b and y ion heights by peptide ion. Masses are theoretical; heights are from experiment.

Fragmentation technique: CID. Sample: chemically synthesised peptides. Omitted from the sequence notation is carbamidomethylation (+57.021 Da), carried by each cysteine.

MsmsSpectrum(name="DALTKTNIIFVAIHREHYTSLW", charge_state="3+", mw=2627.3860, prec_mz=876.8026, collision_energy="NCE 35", msms={1165.1262: (999, "y19++"), 1114.6024: (738, "y18++"), 980.5418: (617, "b17++"), 1062.0735: (456, "b18++"), 912.0123: (374, "b16++"), 1000.0311: (311, "y16++"), 1091.5269: (252, "y8"), 1228.5858: (248, "y9"), 847.4910: (219, "b15++"), 756.3913: (193, "y12++"), 857.4727: (179, "b8"), 769.4405: (174, "b14++"), 671.3386: (174, "y10++"), 1212.6554: (159, "b21++"), 806.3832: (156, "y6"), 644.3690: (154, "b12++"), 829.9255: (154, "y13++"), 608.8505: (137, "b11++"), 1112.5973: (136, "b19++"), 970.5568: (136, "b9"), 744.3887: (130, "b7"), 559.3162: (128, "b10++"), 1221.6682: (120, "y20++"), 669.3243: (111, "y5"), 401.2031: (104, "b4"), 1156.1133: (103, "b20++"), 1341.6698: (93, "y10"), 935.4258: (85, "y7"), 943.0096: (82, "y15++"), 706.8571: (74, "y11++"), 1412.7069: (70, "y11"), 318.1812: (69, "y2"), 630.3457: (64, "b6"), 886.4676: (60, "y14++"), 300.1554: (59, "b3"), 1117.6252: (59, "b10"), 614.7965: (54, "y9++"), 1400.8148: (49, "b13"), 1216.6936: (47, "b11"), 1287.7307: (47, "b12"), 468.2165: (42, "y7++"), 529.2980: (39, "b5"), 506.2609: (38, "y4"), 485.7820: (35, "b9++"), 1511.7754: (30, "y12"), 700.9110: (27, "b13++"), 1658.8438: (27, "y13"), 429.2400: (26, "b8++"), 546.2671: (19, "y8++"), 405.2133: (16, "y3"), 403.6952: (12, "y6++"), 1537.8737: (9, "b14"), 265.1526: (9, "b5++"), 1771.9279: (7, "y14"), 1257.1868: (4, "y21++"), 1823.0173: (1, "b16")})

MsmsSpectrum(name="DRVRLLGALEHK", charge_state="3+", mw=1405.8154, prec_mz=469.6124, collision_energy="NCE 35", msms={630.8622: (999, "b11++"), 562.3328: (806, "b10++"), 441.2694: (513, "b8++"), 640.3889: (294, "b5"), 147.1128: (95, "y1"), 284.1717: (94, "y2"), 568.3510: (87, "y10++"), 384.2242: (81, "y7++"), 597.3355: (77, "y5"), 413.2143: (72, "y3"), 497.8115: (66, "b9++"), 526.2984: (59, "y4"), 377.2401: (59, "b6++"), 186.1055: (52, "b3++"), 371.2037: (49, "b3"), 654.3569: (44, "y6"), 767.4410: (40, "y7"), 646.4015: (39, "y11++"), 810.4944: (35, "b7"), 272.1353: (32, "b2"), 527.3049: (32, "b4"), 753.4730: (22, "b6"), 264.1561: (21, "b4++"), 299.1714: (20, "y5++"), 320.6981: (18, "b5++"), 207.1108: (14, "y3++"), 1123.6582: (6, "b10"), 881.5316: (4, "b8"), 880.5251: (2, "y8"), 994.6156: (1, "b9")})

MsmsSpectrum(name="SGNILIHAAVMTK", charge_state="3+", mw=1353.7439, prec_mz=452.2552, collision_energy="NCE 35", msms={605.8525: (999, "y11++"), 548.8310: (713, "y10++"), 549.3065: (713, "y5"), 492.2890: (527, "y9++"), 435.7469: (494, "y8++"), 634.3632: (231, "y12++"), 379.2010: (227, "y3"), 379.2049: (227, "y7++"), 372.1878: (150, "b4"), 259.1037: (117, "b3"), 439.2481: (80, "b9++"), 145.0608: (65, "b2"), 620.3436: (64, "y6"), 478.2694: (50, "y4"), 485.2718: (45, "b5"), 598.3559: (41, "b6"), 757.4025: (34, "y7"), 368.2110: (25, "b7++"), 147.1128: (15, "y1"), 604.8264: (14, "b12++"), 403.7296: (13, "b8++"), 554.3026: (13, "b11++"), 806.4519: (13, "b8"), 239.6383: (10, "y4++"), 310.6754: (10, "y6++"), 983.5707: (8, "y9"), 275.1569: (8, "y5++"), 248.1605: (7, "y2"), 870.4866: (7, "y8"), 735.4148: (6, "b7"), 877.4890: (6, "b9"), 976.5574: (2, "b10"), 1107.5979: (1, "b11"), 190.1041: (1, "y3++")})

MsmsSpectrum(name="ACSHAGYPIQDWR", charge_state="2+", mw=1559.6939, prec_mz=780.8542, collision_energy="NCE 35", msms={814.4206: (999, "y6"), 1200.5103: (832, "b11"), 1034.5054: (781, "y8"), 747.2879: (768, "b7"), 361.1983: (701, "y2"), 1105.5425: (438, "y9"), 527.2031: (281, "b5"), 665.3204: (214, "y11++"), 621.8044: (194, "y10++"), 977.4839: (182, "y7"), 584.2245: (117, "b6"), 745.3357: (96, "y12++"), 957.4247: (81, "b9"), 456.1660: (78, "b4"), 604.2838: (76, "y4"), 717.3679: (65, "y5"), 1085.4833: (62, "b10"), 1329.6334: (46, "y11"), 1242.6014: (42, "y10"), 476.2252: (40, "y3"), 1386.5896: (30, "b12"), 553.2749: (22, "y9++"), 319.1071: (12, "b3"), 489.2456: (11, "y7++"), 844.3406: (10, "b8"), 693.7984: (8, "b12++"), 232.0750: (8, "b2"), 479.2160: (4, "b9++"), 374.1476: (3, "b7++")})

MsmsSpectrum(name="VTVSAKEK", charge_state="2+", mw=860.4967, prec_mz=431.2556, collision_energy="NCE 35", msms={661.3879: (999, "y6"), 562.3195: (522, "y5"), 381.7214: (408, "y7++"), 331.1976: (298, "y6++"), 201.1234: (251, "b2"), 762.4356: (165, "y7"), 404.2504: (155, "y3"), 475.2875: (119, "y4"), 715.3985: (93, "b7"), 387.2238: (58, "b4"), 276.1554: (42, "y2"), 147.1128: (31, "y1"), 458.2609: (24, "b5"), 586.3559: (19, "b6"), 358.2029: (13, "b7++"), 300.1918: (9, "b3"), 238.1474: (7, "y4++"), 281.6634: (6, "y5++")})

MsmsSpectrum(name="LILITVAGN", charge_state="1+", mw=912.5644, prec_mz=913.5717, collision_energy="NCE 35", msms={653.4596: (999, "b6"), 724.4968: (975, "b7"), 781.5182: (588, "b8"), 687.4036: (424, "y7"), 461.2354: (402, "y5"), 554.3912: (316, "b5"), 574.3195: (266, "y6"), 340.2595: (125, "b3"), 453.3435: (107, "b4"), 800.4876: (73, "y8"), 360.1878: (47, "y4")})